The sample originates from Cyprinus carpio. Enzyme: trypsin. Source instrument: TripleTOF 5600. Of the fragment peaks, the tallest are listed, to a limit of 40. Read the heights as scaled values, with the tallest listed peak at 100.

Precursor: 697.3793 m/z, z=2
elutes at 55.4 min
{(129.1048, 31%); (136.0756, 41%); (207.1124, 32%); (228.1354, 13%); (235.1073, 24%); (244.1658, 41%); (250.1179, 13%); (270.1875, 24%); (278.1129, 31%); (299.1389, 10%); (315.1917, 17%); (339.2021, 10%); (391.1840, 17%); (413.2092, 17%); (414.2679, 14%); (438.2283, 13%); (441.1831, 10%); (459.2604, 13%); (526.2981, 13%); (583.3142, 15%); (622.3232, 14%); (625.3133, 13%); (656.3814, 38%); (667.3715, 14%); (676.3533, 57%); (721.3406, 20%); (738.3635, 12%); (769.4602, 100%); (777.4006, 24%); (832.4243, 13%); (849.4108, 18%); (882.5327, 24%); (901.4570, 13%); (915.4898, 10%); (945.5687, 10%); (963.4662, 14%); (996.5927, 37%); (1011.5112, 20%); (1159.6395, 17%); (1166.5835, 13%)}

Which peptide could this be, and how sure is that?
AYYNILNQVAPK
How sure: very strong

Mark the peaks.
{"immonium Y": 136.08, "a2": 207.11, "int. NI": 228.14, "b2": 235.11, "y2": 244.17, "int. YN-CO": 250.12, "int. YN": 278.11, "y4": 414.27, "y6": 656.38, "y7": 769.46, "y8": 882.53, "b8-NH3": 963.47, "y9": 996.59, "y10": 1159.64}

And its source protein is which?
Lymphocyte cytosolic protein 1 (L-plastin) (A0A8C1MGU1), residues 297 to 308; the same sequence is also encoded elsewhere (other genes: 22).

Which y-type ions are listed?
y2, y4, y6, y7, y8, y9 and y10.

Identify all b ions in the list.
b2.